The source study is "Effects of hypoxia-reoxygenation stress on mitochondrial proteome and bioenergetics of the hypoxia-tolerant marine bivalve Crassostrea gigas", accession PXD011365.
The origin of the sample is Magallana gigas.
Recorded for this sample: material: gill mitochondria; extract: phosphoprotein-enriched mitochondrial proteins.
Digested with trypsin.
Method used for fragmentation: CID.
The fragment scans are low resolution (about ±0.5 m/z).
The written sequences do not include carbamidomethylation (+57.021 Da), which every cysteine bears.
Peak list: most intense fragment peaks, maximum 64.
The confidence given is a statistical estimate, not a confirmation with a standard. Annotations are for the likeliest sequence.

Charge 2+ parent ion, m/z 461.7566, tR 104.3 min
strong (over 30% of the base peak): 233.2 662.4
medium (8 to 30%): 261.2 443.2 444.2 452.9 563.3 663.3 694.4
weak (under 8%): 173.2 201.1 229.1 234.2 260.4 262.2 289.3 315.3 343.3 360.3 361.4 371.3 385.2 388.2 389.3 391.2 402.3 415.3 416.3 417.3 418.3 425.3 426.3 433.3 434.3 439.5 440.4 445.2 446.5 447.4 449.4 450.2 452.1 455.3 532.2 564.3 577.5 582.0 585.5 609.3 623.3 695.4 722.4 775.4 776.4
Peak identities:
y5: 563.3
y6 +V: 662.4
y7 +L: 775.4
b2 +FL: 261.2
b3 +V: 360.3
b5 +GD: 532.2
b7 +LM: 776.4
a2: 233.2
prec-H2O(2+): 452.9
b3+i: 361.4
y5+i: 564.3
y6+i: 663.3
Peptide: FLVGDLMK (confidence 0.99)
Formula: C43H71N9O11S
Mass error: -0.8 ppm
Matched intensity: 68%
Bonds covered: 5 of 7
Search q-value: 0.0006
From protein: Heat shock 70 kDa protein 12B (CGI_10015410, K1QEG3)
Neutral mass: 921.499 Da
Order not fixed by the main ion series: G4-D5, L6-M7